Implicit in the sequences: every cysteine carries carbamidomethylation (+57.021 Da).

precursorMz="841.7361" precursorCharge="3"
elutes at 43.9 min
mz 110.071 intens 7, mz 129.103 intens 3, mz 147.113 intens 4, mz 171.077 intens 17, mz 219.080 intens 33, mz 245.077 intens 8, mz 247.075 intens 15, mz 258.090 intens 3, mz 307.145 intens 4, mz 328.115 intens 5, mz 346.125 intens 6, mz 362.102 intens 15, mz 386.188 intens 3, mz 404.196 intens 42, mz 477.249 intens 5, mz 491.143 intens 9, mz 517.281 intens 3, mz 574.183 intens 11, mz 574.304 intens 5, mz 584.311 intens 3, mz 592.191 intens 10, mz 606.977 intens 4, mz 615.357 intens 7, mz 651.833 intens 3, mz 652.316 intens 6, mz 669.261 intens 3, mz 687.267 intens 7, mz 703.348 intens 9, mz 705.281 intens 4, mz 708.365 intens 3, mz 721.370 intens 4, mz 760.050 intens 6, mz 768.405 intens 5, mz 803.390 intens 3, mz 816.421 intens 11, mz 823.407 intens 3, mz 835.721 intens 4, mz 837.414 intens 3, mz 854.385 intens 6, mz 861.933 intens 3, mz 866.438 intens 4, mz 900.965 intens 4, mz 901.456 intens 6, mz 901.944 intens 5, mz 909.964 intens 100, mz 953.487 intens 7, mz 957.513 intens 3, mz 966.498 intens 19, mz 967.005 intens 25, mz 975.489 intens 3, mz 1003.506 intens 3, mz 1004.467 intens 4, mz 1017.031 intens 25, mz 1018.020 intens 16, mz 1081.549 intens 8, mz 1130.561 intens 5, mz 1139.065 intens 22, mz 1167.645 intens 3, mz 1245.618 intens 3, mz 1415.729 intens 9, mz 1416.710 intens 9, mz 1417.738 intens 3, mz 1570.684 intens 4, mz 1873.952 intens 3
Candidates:
#1 DMN(+0.98)ETLPGERPDTIHLEGLPCK, probability 99%
Precursor error: +3.3 ppm; Intensity explained: 80%; Source protein: A-kinase anchor protein 17A (AKAP17A, Q02040); Residues: 136-157; Measured neutral mass: 2522.186 Da
Fragment matches: 110.07 immonium H; 129.10 y1-H2O+; 147.11 y1+; 219.08 a2+; 245.08 internal N(+0.98)E; 247.08 b2+; 258.09 internal PC; 307.15 y2+; 328.12 internal N(+0.98)ET-H2O; 346.13 internal N(+0.98)ET; 362.10 b3+; 386.19 y3-H2O+; 404.20 y3+; 477.25 y8++; 491.14 b4+; 517.28 y4+; 574.18 b5-H2O+; 574.30 y5+; 584.31 y10++; 592.19 b5+; 687.27 b6-H2O+; 703.35 y6+; 705.28 b6+; 721.37 y19+++; 768.41 y13++; 803.39 y21+++; 816.42 y7+; 835.72 p-H2O+++; 854.39 b15++; 900.97 y16-H2O++; 901.46 y16-NH3++; 909.96 y16++; 953.49 y8+; 957.51 y17-H2O++; 966.50 y17++; 967.01 y17++ M+1; 1017.03 y18++; 1081.55 y19++; 1130.56 y20-NH3++; 1139.07 y20++; 1570.68 b14+

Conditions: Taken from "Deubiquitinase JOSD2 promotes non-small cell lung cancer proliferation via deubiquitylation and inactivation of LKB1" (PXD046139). The sample comes from Homo sapiens. Experimental condition: material: cell lysate affinity pull-down. The peptides result from digestion with trypsin. Instrument: Q Exactive Plus; fragmentation: HCD.